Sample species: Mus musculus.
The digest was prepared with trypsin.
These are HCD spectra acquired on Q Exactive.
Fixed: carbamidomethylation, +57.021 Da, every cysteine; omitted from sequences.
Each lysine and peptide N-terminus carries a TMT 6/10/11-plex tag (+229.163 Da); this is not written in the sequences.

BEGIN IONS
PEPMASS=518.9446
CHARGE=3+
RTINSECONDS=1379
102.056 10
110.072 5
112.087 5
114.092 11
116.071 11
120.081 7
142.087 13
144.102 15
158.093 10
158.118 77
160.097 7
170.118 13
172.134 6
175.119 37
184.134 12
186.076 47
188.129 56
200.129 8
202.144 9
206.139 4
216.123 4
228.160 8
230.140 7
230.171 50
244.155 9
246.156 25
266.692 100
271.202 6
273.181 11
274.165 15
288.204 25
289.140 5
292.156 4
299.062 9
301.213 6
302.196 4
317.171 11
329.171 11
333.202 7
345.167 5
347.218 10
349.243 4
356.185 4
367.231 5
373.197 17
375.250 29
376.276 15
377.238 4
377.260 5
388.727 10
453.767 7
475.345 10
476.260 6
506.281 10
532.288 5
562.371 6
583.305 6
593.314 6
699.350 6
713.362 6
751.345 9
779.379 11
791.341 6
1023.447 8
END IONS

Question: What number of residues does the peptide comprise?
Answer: Residue count: 9.

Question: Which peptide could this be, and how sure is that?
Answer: FESADEDKR (prob. 98%)

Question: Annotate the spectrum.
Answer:
266.692,y2 2+
230.171,intact tag
175.119,y1
779.379,b5
158.093,y1-NH3
506.281,b2
388.727,y4 2+
102.056,immonium E
1023.447,b7
120.081,immonium F
593.314,b3
112.087,immonium R-NH3
377.238,b1
349.243,a1

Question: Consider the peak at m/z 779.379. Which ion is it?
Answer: m/z 779.379 is identified as b5, representing the first 5 residues (FESAD), charge 1+.

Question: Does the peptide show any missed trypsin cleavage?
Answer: The sequence shows 1: after K8.